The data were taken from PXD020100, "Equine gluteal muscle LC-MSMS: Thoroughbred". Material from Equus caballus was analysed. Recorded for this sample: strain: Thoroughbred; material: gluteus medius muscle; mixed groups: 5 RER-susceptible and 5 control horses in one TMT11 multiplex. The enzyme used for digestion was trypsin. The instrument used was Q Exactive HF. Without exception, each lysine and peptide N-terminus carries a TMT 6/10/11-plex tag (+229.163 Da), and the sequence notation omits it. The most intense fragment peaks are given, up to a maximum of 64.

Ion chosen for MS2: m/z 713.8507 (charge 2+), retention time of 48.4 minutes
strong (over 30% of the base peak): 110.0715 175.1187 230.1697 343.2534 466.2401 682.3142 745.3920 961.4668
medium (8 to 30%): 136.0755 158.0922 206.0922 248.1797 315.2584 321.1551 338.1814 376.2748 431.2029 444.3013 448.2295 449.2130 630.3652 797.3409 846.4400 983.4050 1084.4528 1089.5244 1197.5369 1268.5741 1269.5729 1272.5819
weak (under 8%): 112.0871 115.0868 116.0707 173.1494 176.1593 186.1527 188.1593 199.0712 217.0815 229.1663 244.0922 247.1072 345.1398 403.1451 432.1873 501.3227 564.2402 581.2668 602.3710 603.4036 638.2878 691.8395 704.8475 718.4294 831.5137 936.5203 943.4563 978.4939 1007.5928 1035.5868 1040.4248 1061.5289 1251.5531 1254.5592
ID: LTGEDTDQYR
Match confidence: confident
Close rivals: none in contention
PTMs: only the fixed ones | Formula: C57[13C]4H96N15[15N]O23 | Matched intensity: 72% | Neutral mass: 1425.687 Da | Order taken from the database: none
Marked peaks:
R-17 immonium	112.0871
Y immonium	136.0755
y1-17	158.0922
y1	175.1187
internal DT-18	199.0712
internal DT	217.0815
tag ion	230.1697
internal DQ	244.0922
a1	315.2584
y2-17	321.1551
y2	338.1814
b1	343.2534
internal TDQ	345.1398
internal TGED	403.1451
b2	444.3013
y3-18	448.2295
y3-17	449.2130
y3	466.2401
b3	501.3227
y4-17	564.2402
y4	581.2668
a4	602.3710
b4	630.3652
y5	682.3142
parent-18^2	704.8475
b5	745.3920
y6	797.3409
b6	846.4400
b7-18	943.4563
b7	961.4668
y8	983.4050
a8	1061.5289
y9	1084.4528
b8	1089.5244